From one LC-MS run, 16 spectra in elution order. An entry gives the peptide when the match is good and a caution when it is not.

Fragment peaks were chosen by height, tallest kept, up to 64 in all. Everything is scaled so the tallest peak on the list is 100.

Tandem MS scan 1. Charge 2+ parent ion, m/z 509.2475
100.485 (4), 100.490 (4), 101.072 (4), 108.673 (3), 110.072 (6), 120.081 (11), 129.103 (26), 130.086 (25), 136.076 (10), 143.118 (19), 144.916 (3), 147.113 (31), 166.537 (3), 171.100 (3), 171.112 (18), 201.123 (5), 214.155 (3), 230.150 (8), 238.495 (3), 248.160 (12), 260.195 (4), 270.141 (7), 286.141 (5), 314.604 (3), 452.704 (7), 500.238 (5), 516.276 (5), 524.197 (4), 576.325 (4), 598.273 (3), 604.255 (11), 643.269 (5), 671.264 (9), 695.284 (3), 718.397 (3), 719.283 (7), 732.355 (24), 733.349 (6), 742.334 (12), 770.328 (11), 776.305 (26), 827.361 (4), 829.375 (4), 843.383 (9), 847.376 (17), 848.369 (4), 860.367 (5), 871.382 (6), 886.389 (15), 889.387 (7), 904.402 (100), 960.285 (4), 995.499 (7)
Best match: IGDSEFVTK plus a sodium ion in place of a proton (+21.982 Da), site not determined
Conf.: fairly confident
Not ruled out: nothing close
Ion assignments: 904.40 y8, 147.11 y1, 129.10 y1-H2O, 130.09 y1-NH3, 732.36 y6, 143.12 a2, 171.11 b2, 847.38 y7, 886.39 y8-H2O, 742.33 a7, 248.16 y2, 770.33 b7, 120.08 imm F, 671.26 b6, 843.38 a8, 230.15 y2-H2O, 452.70 y8++, 871.38 b8, 201.12 internal VT, 500.24 prec-H2O++, 643.27 a6, 286.14 b3, 524.20 b5, 829.38 y7-H2O

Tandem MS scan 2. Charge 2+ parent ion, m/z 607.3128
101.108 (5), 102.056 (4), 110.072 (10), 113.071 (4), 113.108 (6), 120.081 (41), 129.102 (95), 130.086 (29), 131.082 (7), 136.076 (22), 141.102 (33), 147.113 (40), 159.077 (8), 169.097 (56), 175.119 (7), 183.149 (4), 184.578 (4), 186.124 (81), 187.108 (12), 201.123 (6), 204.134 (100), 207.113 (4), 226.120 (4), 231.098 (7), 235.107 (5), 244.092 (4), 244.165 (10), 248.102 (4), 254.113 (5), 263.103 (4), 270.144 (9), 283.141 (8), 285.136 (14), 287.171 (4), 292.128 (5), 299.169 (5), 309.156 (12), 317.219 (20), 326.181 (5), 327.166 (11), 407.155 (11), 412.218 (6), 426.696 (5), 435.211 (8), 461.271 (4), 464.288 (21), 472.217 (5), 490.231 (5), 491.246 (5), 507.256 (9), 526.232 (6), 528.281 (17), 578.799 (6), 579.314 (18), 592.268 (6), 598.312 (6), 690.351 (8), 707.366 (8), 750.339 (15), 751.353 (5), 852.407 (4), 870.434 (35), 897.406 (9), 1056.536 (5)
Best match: GTK[+57.0215]YQDFLGK
Conf.: leaning
Not ruled out: nothing close
Ion assignments: 204.13 y2, 129.10 y1-H2O, 186.12 y2-H2O, 120.08 imm F, 147.11 y1, 870.43 y7, 130.09 y1-NH3, 136.08 imm Y, 464.29 y4, 317.22 y3, 579.31 y5, 528.28 y8++, 750.34 b6, 187.11 y2-NH3, 309.16 b5-H2O++, 407.16 internal YQD, 327.17 b3-NH3, 897.41 b7, 507.26 b4, 159.08 b2, 707.37 y6, 690.35 y6-NH3, 131.08 a2, 592.27 internal K[+57.0215]YQD, 578.80 y9++, 598.31 prec-H2O++, 101.11 imm K, 235.11 internal DF-CO, 292.13 internal YQ, 490.23 b4-NH3, 326.18 b3-H2O, 244.09 internal QD, 287.17 internal TK[+57.0215], 263.10 internal DF

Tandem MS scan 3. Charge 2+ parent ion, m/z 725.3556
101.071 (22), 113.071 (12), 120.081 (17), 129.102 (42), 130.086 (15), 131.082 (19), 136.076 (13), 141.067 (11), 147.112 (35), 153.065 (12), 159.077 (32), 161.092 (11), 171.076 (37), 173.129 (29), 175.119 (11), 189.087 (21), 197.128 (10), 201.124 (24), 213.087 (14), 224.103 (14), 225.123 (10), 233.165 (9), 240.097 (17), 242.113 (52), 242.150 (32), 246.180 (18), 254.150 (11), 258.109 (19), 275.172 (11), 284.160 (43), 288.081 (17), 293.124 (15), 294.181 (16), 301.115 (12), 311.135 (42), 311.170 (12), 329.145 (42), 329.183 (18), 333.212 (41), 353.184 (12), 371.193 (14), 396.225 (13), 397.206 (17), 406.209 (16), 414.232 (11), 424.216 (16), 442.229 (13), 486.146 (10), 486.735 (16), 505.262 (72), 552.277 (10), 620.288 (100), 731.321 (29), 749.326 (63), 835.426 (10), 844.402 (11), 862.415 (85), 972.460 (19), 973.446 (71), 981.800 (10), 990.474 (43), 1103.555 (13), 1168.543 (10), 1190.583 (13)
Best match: ASTSLQLEN[+0.9840]GDSVK
Conf.: confident
Not ruled out: nothing close
Monoisotopic mass: 1448.6995 Da | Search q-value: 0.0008
Ion assignments: 620.29 y6, 862.42 y8, 505.26 y5, 973.45 y9-NH3, 749.33 y7, 242.11 b3-H2O, 990.47 y9, 329.15 b4-H2O, 129.10 y1-H2O, 333.21 y3, 171.08 internal ST-H2O, 147.11 y1, 242.15 internal LQ, 159.08 b2, 731.32 y7-H2O, 173.13 internal SL-CO, 201.12 internal SL, 101.07 imm Q, 189.09 internal ST, 131.08 a2, 972.46 y9-H2O, 246.18 y2, 329.18 internal SLQ, 288.08 internal N[+0.9840]GD, 486.74 y9-H2O++, 130.09 y1-NH3, 371.19 internal QLE, 1190.58 y11, 1103.56 y10, 442.23 b5-H2O, 311.17 internal SLQ-H2O, 353.18 internal QLE-H2O, 161.09 internal ST-CO, 844.40 y8-H2O, 141.07 b2-H2O, 552.28 y10++

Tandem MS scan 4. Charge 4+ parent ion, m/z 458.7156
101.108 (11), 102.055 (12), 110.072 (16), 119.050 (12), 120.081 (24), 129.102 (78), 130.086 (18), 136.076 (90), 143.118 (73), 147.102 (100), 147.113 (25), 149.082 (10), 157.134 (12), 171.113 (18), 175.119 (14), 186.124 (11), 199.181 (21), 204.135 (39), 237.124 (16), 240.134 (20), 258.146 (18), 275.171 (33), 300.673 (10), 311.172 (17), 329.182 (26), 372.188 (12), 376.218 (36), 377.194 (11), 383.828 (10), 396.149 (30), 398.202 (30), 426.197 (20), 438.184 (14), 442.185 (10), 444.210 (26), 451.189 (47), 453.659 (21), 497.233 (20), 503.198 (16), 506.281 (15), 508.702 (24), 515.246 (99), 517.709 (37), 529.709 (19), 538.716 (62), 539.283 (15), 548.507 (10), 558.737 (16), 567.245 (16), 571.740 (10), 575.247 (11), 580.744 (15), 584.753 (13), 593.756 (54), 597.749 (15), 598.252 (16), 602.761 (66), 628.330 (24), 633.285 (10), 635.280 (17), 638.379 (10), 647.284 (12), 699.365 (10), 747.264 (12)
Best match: KEADAIAVDGGEVYTAGK with a calcium ion in place of two protons (+37.947 Da) (unlocalised)
Conf.: fairly confident
Not ruled out: nothing close
Ion assignments: 515.25 b5, 136.08 imm Y, 129.10 y1-H2O, 143.12 internal AV-CO, 602.76 y12++, 593.76 y12-H2O++, 204.14 y2, 517.71 y10++, 376.22 y4, 275.17 y3, 329.18 b3, 444.21 b4, 147.11 y1, 628.33 b6, 508.70 y10-H2O++, 426.20 b4-H2O, 497.23 b5-H2O, 240.13 b2-H2O, 171.11 internal AV, 130.09 y1-NH3, 258.15 b2, 311.17 b3-H2O, 598.25 b12++ isotope, 567.25 y11++, 539.28 y5, 597.75 b12++, 647.28 b13++, 102.06 imm E, 186.12 y2-H2O, 101.11 a1, 699.37 b7

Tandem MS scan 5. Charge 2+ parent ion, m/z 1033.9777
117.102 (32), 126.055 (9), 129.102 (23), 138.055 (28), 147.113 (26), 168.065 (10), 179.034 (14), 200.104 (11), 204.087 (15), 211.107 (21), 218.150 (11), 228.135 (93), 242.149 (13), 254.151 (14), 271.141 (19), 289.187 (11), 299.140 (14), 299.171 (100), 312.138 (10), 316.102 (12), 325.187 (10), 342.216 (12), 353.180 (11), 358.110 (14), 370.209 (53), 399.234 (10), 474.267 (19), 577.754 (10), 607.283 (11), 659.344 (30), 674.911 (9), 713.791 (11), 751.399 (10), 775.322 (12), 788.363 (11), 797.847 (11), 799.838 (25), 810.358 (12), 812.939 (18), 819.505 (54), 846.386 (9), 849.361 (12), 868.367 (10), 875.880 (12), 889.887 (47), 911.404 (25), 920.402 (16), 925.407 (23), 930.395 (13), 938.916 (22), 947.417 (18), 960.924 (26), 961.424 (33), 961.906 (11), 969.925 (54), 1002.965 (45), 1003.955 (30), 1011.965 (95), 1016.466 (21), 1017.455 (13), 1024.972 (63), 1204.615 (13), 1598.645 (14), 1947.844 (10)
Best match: VQAAVGPMTESLGEGQGQAAK, carrying a calcium ion in place of two protons (+37.947 Da) at an undetermined site
Conf.: tentative
Not ruled out: nothing close
Ion assignments: 299.17 b3, 228.14 b2, 1024.97 prec-H2O++, 370.21 b4, 659.34 y7, 147.11 y1, 911.40 y19-H2O++, 799.84 y16++, 129.10 y1-H2O, 211.11 b2-NH3, 474.27 y5, 271.14 internal QAA, 920.40 y19++, 254.15 internal VGP, 242.15 internal AAV, 875.88 y18-H2O++, 342.22 a4, 218.15 y2, 353.18 b4-NH3, 289.19 y3, 713.79 y14-H2O++, 399.23 y4-H2O, 325.19 internal AVGP

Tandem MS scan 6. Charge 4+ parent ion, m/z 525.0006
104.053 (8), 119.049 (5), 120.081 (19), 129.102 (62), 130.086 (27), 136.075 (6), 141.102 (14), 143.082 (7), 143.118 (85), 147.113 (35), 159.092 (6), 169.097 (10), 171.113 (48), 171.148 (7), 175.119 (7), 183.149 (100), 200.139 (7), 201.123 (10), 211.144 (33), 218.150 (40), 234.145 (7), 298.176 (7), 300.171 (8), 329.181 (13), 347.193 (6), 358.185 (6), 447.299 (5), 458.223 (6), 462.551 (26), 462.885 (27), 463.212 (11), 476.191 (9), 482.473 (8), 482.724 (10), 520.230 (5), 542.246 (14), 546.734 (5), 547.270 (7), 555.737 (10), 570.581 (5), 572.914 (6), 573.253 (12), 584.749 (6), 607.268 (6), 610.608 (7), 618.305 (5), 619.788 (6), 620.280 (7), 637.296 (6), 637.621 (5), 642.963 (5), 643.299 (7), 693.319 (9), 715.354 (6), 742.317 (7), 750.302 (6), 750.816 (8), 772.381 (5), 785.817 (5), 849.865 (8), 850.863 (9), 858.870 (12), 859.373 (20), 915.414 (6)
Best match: unassigned

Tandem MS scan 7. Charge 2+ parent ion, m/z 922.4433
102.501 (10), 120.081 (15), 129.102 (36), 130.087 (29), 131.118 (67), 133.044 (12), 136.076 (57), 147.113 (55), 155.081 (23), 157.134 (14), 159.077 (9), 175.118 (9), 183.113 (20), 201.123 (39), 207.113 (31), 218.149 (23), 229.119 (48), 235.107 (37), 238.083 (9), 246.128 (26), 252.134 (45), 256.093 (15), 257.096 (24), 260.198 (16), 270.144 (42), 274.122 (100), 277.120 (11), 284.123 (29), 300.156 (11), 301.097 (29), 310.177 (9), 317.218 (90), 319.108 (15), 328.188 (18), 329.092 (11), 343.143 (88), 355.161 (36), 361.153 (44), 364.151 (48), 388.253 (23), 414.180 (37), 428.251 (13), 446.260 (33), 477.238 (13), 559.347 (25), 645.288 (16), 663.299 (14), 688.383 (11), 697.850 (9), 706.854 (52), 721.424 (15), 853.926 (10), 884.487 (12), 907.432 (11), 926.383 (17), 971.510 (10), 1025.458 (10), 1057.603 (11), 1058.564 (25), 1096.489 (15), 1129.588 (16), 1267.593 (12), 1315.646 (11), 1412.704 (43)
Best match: LC[+57.0215]SAPGEASSYYAVAVAK
Conf.: confident
Not ruled out: nothing close
Monoisotopic mass: 1842.8822 Da | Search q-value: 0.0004 | Termini: one end was not made by the enzyme
Ion assignments: 274.12 b2, 317.22 y3, 343.14 b3-H2O, 136.08 imm Y, 147.11 y1, 706.85 y14++, 361.15 b3, 1412.70 y14, 201.12 y2-NH3, 414.18 b4-H2O, 235.11 internal YA, 355.16 internal APGE, 129.10 y1-H2O, 207.11 internal YA-CO, 284.12 internal PGE, 301.10 internal C[+57.0215]SA-H2O, 130.09 y1-NH3, 246.13 a2, 218.15 y2, 155.08 internal PG, 388.25 y4, 1129.59 y11, 319.11 internal C[+57.0215]SA, 721.42 y7, 133.04 imm C(cam), 884.49 y8, 1315.65 y13, 971.51 y9, 159.08 internal SA, 697.85 y14-H2O++

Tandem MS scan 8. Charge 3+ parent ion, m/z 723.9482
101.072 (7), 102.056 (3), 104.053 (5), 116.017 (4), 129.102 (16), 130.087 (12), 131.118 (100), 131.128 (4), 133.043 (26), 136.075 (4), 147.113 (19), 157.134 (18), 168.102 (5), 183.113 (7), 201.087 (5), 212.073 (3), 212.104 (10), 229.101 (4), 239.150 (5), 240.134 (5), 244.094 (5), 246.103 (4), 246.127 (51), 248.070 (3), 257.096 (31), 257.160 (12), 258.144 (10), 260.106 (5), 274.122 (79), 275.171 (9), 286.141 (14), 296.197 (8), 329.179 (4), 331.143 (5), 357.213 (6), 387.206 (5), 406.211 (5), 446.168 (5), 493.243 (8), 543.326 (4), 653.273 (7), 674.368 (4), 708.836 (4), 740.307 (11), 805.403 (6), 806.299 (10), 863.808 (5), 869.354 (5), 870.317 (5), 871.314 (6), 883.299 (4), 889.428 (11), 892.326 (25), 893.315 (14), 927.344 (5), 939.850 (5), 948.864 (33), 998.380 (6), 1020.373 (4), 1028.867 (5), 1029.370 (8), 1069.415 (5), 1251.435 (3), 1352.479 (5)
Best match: LC[+57.0215]LGDVC[+57.0215]TC[+57.0215]AEESC[+57.0215]SMQK and a sodium ion in place of a proton (+21.982 Da), position not fixed by the fragments
Conf.: fairly confident
Not ruled out: nothing close
Ion assignments: 274.12 b2, 246.13 a2, 948.86 y16++, 133.04 imm C(cam), 892.33 y15++, 147.11 y1, 129.10 y1-H2O, 286.14 internal LGD, 130.09 y1-NH3, 257.16 y2-H2O, 740.31 y6, 806.30 y13++, 258.14 y2-NH3, 275.17 y2, 493.24 y4, 653.27 y5, 101.07 imm Q, 446.17 y7++, 863.81 y14++, 331.14 internal C[+57.0215]LG, 406.21 y3, 387.21 b3, 939.85 y16-H2O++, 260.11 internal VC[+57.0215], 1352.48 y11, 201.09 internal AE, 104.05 imm M, 1020.37 y8, 248.07 internal SC[+57.0215], 1251.44 y10, 102.06 imm E

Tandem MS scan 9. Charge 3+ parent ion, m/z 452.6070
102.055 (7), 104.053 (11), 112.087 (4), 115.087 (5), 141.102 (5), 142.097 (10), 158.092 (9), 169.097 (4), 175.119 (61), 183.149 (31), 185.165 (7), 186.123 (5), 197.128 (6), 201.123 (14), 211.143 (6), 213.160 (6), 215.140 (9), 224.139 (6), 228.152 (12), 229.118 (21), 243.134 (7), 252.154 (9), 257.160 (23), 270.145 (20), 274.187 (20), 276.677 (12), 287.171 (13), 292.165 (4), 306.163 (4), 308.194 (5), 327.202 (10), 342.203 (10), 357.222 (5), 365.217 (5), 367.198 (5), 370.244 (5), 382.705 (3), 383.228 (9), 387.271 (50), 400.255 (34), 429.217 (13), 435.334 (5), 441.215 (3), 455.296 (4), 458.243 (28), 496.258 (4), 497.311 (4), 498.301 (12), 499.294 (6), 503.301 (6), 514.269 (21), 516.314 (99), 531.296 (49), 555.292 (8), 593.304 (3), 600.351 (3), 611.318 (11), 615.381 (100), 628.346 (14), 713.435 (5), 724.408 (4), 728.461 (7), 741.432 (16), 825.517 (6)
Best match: TK[+57.0215]LMPIVEIVR
Conf.: tentative
Not ruled out: [+57.0215]-TKLMPIVEIVR, doubtful
Ion assignments (best match): 615.38 y5, 516.31 y4, 175.12 y1, 387.27 y3, 531.30 b4, 400.26 b3, 183.15 internal PI-CO, 257.16 y2-NH3, 229.12 internal VE, 514.27 b4-NH3, 274.19 y2, 270.15 b2-NH3, 741.43 b6, 201.12 internal VE-CO, 628.35 b5, 287.17 b2, 498.30 y4-H2O, 611.32 b5-NH3, 104.05 imm M, 342.20 internal IVE, 383.23 b3-NH3, 158.09 y1-NH3, 215.14 internal EI-CO, 185.17 internal IV-CO, 102.06 imm E, 728.46 y6, 243.13 internal EI, 211.14 internal PI, 825.52 y7, 503.30 a4, 213.16 internal IV, 713.44 a6, 370.24 y3-NH3, 357.22 y9+++, 308.19 y5++, 306.16 b5-NH3++, 724.41 b6-NH3, 112.09 imm R-NH3, 600.35 a5

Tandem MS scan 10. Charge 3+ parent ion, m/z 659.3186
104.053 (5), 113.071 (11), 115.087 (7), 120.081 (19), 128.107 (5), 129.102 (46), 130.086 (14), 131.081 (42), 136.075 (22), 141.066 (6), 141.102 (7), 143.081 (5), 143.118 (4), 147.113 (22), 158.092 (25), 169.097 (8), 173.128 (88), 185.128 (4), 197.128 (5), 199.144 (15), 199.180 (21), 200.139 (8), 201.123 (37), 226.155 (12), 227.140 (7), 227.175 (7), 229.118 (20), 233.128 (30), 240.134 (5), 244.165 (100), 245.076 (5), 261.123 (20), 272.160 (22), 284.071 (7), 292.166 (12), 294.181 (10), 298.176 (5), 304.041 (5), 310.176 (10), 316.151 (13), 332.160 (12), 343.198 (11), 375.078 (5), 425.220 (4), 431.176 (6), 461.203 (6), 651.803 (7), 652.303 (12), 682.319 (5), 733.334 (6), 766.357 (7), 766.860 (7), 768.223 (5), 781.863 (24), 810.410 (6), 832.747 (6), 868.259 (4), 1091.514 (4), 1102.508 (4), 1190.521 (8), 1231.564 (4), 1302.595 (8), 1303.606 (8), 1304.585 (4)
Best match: [+57.0215]-TLAAPYAEEYKEQMFK
Conf.: leaning
Not ruled out: nothing close
Ion assignments: 244.17 a2, 129.10 y1-H2O, 131.08 a1, 781.86 y12++, 147.11 y1, 136.08 imm Y, 272.16 b2, 120.08 imm F, 130.09 y1-NH3, 332.16 internal APY, 343.20 b3, 294.18 y2, 1303.61 y10 isotope, 1302.60 y10, 651.80 y10++, 461.20 internal PYAE, 810.41 y6, 733.33 y11++, 240.13 internal AAP, 104.05 imm M, 682.32 y5, 425.22 y3, 1102.51 y8, 1231.56 y9

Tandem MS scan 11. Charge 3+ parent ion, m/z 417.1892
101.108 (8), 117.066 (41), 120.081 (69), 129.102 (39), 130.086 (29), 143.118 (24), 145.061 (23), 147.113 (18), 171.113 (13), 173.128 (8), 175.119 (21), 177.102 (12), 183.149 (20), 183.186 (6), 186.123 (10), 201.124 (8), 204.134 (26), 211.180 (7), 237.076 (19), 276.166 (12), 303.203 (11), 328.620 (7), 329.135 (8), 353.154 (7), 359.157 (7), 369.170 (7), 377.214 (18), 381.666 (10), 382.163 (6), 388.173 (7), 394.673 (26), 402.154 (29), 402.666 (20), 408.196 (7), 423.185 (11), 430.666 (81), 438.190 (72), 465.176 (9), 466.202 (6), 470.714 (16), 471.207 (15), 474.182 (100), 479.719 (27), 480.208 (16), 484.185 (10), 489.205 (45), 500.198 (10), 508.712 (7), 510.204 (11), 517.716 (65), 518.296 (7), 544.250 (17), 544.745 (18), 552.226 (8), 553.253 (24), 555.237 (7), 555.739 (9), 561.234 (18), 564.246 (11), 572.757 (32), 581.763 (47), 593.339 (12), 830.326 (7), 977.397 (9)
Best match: SGFGNIAFDVGK with a calcium ion in place of two protons (+37.947 Da) (unlocalised)
Conf.: fairly confident
Not ruled out: nothing close
Ion assignments: 120.08 imm F, 581.76 y11++, 117.07 a2, 129.10 y1-H2O, 572.76 y11-H2O++, 130.09 y1-NH3, 479.72 y9++, 204.13 y2, 553.25 y10++, 145.06 b2, 544.75 y10-NH3++, 147.11 y1, 544.25 y10-H2O++, 470.71 y9-H2O++, 471.21 y9-NH3++, 303.20 y3, 186.12 y2-H2O, 329.14 y6-NH3++, 101.11 imm K, 369.17 y10+++

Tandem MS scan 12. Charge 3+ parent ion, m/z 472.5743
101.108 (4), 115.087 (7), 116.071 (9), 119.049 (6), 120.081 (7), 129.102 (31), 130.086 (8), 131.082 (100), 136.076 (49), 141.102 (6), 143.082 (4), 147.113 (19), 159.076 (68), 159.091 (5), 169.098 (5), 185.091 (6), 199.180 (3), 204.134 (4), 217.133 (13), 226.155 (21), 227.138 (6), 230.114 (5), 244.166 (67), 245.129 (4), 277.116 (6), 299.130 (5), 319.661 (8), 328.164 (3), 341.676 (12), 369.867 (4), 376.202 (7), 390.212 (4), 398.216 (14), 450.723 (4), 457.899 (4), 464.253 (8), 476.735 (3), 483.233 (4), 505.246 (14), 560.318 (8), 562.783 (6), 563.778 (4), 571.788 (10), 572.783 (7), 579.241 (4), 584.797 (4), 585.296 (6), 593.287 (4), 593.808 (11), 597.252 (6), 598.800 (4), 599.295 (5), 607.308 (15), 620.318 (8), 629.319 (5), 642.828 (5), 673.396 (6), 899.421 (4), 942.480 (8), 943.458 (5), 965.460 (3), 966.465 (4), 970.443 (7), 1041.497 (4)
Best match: SAAPFTLIEGYPK plus a sodium ion in place of a proton (+21.982 Da), site not determined
Conf.: fairly confident
Not ruled out: nothing close
Ion assignments: 131.08 a2, 159.08 b2, 244.17 y2, 136.08 imm Y, 129.10 y1-H2O, 226.16 y2-H2O, 147.11 y1, 217.13 internal PF-CO, 593.81 y10++, 130.09 y1-NH3, 464.25 y4, 942.48 y8, 620.32 y11-H2O++, 120.08 imm F, 115.09 internal AA-CO, 141.10 internal AP-CO, 585.30 y10-NH3++, 227.14 y2-NH3, 230.11 b3, 169.10 internal AP, 584.80 y10-H2O++, 245.13 internal PF, 101.11 imm K, 143.08 internal AA

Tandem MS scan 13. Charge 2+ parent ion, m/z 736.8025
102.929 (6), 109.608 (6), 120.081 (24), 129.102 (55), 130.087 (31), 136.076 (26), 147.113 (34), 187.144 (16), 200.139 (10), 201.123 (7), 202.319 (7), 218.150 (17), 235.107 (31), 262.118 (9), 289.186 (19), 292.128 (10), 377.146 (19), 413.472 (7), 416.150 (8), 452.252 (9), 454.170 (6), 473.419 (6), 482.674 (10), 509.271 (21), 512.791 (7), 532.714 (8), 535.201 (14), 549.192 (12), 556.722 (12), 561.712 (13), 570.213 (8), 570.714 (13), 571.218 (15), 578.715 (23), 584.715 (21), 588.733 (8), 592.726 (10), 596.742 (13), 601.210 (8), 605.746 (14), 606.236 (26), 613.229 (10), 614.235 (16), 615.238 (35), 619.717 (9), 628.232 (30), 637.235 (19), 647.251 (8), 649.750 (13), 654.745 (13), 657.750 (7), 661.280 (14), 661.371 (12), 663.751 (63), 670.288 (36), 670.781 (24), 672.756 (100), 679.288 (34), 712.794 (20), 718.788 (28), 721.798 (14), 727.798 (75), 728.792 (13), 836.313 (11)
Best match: DFNLFSSDGYAAK plus a calcium ion in place of two protons (+37.947 Da), site not determined
Conf.: fairly confident
Not ruled out: nothing close
Ion assignments: 727.80 prec-H2O++, 129.10 y1-H2O, 670.29 y12-H2O++, 147.11 y1, 679.29 y12++, 130.09 y1-NH3, 235.11 a2, 136.08 imm Y, 670.78 y12-NH3++, 120.08 imm F, 509.27 y5, 377.15 b3, 289.19 y3, 218.15 y2, 596.74 y11-H2O++, 836.31 y8, 200.14 y2-H2O, 292.13 internal GYA, 452.25 y4, 201.12 y2-NH3

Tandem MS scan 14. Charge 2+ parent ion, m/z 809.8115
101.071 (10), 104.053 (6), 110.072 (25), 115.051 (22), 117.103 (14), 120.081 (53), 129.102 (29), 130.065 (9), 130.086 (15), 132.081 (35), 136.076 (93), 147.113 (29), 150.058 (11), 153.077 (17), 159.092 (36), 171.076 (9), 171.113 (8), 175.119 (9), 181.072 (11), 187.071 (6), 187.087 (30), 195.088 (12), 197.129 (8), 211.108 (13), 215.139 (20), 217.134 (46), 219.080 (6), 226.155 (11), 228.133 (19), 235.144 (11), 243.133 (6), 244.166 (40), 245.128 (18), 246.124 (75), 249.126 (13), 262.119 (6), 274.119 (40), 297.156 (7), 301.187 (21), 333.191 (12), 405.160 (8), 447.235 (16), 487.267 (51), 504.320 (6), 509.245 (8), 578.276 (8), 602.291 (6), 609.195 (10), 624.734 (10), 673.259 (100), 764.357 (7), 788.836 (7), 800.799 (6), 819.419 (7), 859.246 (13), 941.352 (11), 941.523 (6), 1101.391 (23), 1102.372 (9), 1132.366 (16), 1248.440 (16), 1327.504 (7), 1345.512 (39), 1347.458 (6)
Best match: SWPFC[+57.0215]SDDDWGPK with a sodium ion in place of a proton (+21.982 Da); the site is not settled
Conf.: fairly confident
Not ruled out: nothing close
Ion assignments: 673.26 y11++, 246.12 a2, 120.08 imm F, 487.27 y4, 217.13 internal PF-CO, 274.12 b2, 244.17 y2, 1345.51 y11, 159.09 imm W, 147.11 y1, 129.10 y1-H2O, 1101.39 y9, 301.19 y3, 245.13 internal PF, 1132.37 b9, 130.09 y1-NH3, 226.16 y2-H2O, 624.73 y10++, 405.16 internal PFC[+57.0215], 1327.50 y11-H2O, 602.29 y5

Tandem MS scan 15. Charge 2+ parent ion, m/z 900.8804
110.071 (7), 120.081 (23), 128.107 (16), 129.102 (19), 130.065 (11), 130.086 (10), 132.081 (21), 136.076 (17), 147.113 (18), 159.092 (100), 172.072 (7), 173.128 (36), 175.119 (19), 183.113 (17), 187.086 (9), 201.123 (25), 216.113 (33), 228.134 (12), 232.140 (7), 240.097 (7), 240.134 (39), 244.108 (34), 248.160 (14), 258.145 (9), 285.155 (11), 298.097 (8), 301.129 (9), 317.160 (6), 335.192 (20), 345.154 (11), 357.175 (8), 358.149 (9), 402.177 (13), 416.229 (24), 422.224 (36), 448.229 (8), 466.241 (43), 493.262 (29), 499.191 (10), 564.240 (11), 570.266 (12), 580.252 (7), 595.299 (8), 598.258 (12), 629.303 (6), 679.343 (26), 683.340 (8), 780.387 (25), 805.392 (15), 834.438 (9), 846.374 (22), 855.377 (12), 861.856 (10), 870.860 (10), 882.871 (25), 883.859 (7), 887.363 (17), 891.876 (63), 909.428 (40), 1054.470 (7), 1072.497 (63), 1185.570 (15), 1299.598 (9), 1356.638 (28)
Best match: no reliable match

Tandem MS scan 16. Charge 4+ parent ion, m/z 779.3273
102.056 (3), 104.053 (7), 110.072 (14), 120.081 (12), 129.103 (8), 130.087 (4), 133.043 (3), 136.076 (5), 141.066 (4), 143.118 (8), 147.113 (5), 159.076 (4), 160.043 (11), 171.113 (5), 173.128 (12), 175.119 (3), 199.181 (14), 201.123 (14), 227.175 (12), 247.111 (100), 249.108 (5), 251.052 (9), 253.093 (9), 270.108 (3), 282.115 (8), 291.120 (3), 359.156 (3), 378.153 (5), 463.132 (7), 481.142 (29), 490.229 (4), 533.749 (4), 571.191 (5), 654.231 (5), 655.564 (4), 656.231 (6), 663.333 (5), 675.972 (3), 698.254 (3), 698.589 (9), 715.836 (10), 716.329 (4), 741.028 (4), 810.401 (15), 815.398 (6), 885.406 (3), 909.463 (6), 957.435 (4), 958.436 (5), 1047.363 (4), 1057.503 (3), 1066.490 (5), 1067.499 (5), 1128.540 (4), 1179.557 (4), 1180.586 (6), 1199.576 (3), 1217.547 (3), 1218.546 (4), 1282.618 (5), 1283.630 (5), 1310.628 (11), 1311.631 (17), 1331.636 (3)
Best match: HDTGC[+57.0215]TAGGGADNMGVFYDAGLVFETNTAK and a calcium ion in place of two protons (+37.947 Da), position not fixed by the fragments
Conf.: tentative
Not ruled out: nothing close
Ion assignments: 810.40 y7, 110.07 imm H, 201.12 y2-NH3, 120.08 imm F, 253.09 b2, 129.10 y1-H2O, 104.05 imm M, 909.46 y8, 136.08 imm Y, 663.33 y6, 654.23 b6-H2O, 147.11 y1, 571.19 b5, 130.09 y1-NH3, 885.41 y16++, 133.04 imm C(cam), 102.06 imm E

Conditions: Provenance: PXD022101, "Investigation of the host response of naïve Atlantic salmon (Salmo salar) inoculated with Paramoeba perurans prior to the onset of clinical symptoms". Sample species: Salmo salar. Sample details: material: blood serum. The protease used was trypsin. Instrument: Q Exactive (fragmentation by HCD).